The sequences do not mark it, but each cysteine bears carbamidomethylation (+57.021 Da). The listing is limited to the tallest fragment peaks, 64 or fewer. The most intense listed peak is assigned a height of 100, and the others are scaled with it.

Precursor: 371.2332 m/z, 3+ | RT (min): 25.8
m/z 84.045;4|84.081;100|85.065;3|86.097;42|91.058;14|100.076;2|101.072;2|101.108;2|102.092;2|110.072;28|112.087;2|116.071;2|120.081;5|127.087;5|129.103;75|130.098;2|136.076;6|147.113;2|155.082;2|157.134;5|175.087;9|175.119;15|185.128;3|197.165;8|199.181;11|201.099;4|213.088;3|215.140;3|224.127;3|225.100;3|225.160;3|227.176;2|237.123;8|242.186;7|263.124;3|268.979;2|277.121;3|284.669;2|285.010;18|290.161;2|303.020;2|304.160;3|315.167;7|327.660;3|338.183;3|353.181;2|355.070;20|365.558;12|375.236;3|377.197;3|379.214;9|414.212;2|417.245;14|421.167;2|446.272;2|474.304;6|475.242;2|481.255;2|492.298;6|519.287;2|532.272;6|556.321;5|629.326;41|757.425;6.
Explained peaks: 175.119: y(1)+, 304.160: y(2)+, 417.245: y(3)+, 532.272: y(4)+, 629.326: y(5)+, 315.167: y(5)++, 757.425: y(6)+, 379.214: y(6)++, 492.298: y(8)++, 242.186: b(2)+, 225.160: b(2)-NH3+, 101.108: a(1)+, 365.558: parent-NH3+++, 84.045: imm. E-H2O, 84.081: imm. K-NH3, 86.097: imm. L/I, 112.087: imm. R-NH3
Plausible peptides:
1. KLLKPDIER | 99%
PTMs: none
Calculated mass: 1110.6761 Da
Protein's organism: Homo sapiens
Measured neutral mass: 1110.678 Da
Order not shown by the fragments: none

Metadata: The sample was prepared from Homo sapiens. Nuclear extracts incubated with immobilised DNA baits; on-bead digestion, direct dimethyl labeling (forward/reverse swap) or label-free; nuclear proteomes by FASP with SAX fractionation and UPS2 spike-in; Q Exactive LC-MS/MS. Sample conditions: treatment: SP1 motif DNA; method: label-free. Enzyme: trypsin. Dissociation method: HCD.